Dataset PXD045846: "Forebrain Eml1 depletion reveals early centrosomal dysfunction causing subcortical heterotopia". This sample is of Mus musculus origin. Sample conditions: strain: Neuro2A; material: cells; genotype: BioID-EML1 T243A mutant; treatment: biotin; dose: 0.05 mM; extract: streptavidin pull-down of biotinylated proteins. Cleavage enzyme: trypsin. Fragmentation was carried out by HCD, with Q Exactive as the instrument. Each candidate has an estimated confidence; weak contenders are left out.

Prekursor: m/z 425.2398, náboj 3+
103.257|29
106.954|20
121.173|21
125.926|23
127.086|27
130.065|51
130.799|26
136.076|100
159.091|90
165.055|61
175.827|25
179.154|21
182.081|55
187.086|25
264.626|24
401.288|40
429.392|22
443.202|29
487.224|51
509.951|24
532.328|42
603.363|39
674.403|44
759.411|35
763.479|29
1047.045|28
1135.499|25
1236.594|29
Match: DRNTLAAMLIR
Match confidence: near certain, 99%
Also possible: n/a
Modifications: none | Molecular formula: C53H96N18O16S | Precursor error: +0.3 ppm | Intensity explained: 21% | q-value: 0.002 | Protein match: Bifunctional ligase/repressor BirA (birA, P06709) | Location: 234-244 | Cleavage: one end was not made by the enzyme
What each peak is:
401.288 → y3
532.328 → y4
603.363 → y5
674.403 → y6
487.224 → b4